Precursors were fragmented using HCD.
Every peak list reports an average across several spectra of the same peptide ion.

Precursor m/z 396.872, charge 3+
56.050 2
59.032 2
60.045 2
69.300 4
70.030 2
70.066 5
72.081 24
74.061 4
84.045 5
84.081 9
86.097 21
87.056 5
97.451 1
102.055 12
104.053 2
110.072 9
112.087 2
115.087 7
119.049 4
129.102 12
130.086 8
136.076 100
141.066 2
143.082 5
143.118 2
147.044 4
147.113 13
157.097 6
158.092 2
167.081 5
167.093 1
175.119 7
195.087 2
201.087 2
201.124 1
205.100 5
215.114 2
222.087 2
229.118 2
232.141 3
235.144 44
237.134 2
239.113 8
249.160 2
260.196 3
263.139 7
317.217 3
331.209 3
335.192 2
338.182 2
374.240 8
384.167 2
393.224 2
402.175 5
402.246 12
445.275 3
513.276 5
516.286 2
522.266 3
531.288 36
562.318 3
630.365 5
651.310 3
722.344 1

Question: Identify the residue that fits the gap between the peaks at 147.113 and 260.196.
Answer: Measured gap 113.083 versus residue mass 113.084: a match to leucine or isoleucine (L/I).

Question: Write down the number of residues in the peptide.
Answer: 11 amino acid residues.

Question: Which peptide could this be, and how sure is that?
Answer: YTHVENAGGLK
Assignment confidence: very high

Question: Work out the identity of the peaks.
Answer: 72.081 [imm. V]; 74.061 [y1^2]; 84.045 [imm. E-H2O]; 84.081 [imm. K-NH3]; 86.097 [imm. L/I]; 87.056 [imm. N]; 102.055 [imm. E]; 110.072 [imm. H]; 129.102 [y1-H2O]; 130.086 [y1-NH3]; 136.076 [imm. Y]; 147.113 [y1]; 201.124 [VE-CO internal]; 229.118 [VE internal]; 237.134 [HV internal]; 239.113 [TH internal]; 260.196 [y2]; 317.217 [y3]; 338.182 [THV internal]; 374.240 [y4]; 384.167 [b3-H2O]; 402.175 [b3]; 445.275 [y5]; 513.276 [y10^2]

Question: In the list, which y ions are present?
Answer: y1, y2, y3, y4, y5 and y10.

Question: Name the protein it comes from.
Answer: Thiosulfate sulfurtransferase PspE (pspE, P23857), residues 85 to 95.

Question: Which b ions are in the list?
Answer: b3.

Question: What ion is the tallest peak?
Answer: The ion imm. Y gives the peak at m/z 136.076; it corresponds to the immonium ion of tyrosine.